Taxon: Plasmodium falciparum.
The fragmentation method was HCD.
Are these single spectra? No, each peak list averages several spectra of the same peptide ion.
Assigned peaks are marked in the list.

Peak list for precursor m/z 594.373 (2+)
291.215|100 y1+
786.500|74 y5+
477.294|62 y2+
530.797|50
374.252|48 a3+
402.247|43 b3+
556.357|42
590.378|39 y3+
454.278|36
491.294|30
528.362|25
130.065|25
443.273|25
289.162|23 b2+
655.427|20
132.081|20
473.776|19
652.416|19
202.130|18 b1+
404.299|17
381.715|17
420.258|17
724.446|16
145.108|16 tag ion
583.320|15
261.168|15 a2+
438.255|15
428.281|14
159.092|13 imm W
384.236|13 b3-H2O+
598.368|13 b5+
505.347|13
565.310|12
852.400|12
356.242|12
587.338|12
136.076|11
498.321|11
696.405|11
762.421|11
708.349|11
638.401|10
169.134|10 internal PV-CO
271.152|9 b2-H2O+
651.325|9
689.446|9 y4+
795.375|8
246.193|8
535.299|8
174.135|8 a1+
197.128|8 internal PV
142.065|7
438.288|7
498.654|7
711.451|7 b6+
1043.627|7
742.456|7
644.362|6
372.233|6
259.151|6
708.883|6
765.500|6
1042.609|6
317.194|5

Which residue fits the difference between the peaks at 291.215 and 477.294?
It works out to 186.079, which fits tryptophan (W) (residue mass 186.079).

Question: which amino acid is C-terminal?
Residue: lysine (K).

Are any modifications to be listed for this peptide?
Reportable modification: yes; an iTRAQ 4-plex tag on the N-terminus and an iTRAQ 4-plex tag on K8.

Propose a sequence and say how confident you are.
(+144.10)-GSIPVLWK(+144.10)
Assignment confidence: confident, 99%
Could also be: -